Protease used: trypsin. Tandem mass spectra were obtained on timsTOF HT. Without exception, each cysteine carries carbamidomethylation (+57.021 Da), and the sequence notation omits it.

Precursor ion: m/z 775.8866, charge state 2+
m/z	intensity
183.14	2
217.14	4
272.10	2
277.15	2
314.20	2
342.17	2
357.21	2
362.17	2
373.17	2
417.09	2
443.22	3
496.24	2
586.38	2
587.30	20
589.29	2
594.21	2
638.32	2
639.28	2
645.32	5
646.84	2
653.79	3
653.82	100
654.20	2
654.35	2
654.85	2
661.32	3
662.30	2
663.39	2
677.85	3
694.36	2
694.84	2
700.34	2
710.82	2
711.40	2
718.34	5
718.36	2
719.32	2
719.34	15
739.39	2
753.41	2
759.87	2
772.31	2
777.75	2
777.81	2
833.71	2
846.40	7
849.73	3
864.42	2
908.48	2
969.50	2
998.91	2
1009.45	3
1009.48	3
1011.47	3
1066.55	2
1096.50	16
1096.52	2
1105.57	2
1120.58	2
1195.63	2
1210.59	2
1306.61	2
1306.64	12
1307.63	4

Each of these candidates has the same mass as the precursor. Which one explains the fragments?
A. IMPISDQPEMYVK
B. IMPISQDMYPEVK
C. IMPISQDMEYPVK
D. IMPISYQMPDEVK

D. Ion matches (b and y): 6 for A, 5 for B, 5 for C and 8 for D.

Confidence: confident
Assigned peaks: 217.14 a2; 357.21 y3-H2O; 587.30 y5; 653.82 y11++; 700.34 y6-H2O; 710.82 y12-NH3++; 718.34 y6; 719.34 y12++; 846.40 y7; 1009.48 y8; 1096.50 y9; 1306.64 y11